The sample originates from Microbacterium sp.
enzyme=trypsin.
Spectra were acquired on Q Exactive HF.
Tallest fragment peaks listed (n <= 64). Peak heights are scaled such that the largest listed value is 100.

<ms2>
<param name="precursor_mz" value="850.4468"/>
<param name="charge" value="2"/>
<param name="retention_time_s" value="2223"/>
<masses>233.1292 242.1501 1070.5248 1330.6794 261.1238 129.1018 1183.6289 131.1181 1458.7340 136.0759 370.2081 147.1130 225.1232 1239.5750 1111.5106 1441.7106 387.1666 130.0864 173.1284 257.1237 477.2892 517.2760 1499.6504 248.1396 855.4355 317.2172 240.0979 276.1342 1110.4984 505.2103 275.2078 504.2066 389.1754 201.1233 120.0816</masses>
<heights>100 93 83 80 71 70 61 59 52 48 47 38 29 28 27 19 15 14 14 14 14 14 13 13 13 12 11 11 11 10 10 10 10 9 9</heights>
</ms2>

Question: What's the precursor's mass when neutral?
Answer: It comes to 1698.879 Da, via (m/z − 1.00728) × 2.

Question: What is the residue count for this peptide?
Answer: It contains 14 residues.

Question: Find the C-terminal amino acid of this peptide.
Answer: Lysine, symbol K.

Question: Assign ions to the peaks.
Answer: {"147.11": "y1", "275.21": "y2", "477.29": "y4", "855.44": "y7", "1070.52": "y9", "1183.63": "y10", "1330.68": "y11", "1458.73": "y12", "242.15": "b2", "370.21": "b3", "517.28": "b4", "129.10": "y1-H2O", "130.09": "y1-NH3", "1441.71": "y12-NH3", "225.12": "b2-NH3", "173.13": "LS-CO internal", "201.12": "LS internal", "248.14": "QF-CO internal", "257.12": "QQ internal", "276.13": "QF internal", "120.08": "imm(F)", "136.08": "imm(Y)"}

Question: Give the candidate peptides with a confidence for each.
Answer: IQQFLSQNTYMAKK
Est. probability: 99%

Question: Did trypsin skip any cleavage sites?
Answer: Missed cleavages: 1; C-terminal to K13.

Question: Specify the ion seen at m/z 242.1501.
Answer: m/z 242.1501: b2, the first 2 residues (IQ), charge 1+.

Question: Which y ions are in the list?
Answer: y1, y2, y4, y7, y9, y10, y11 and y12.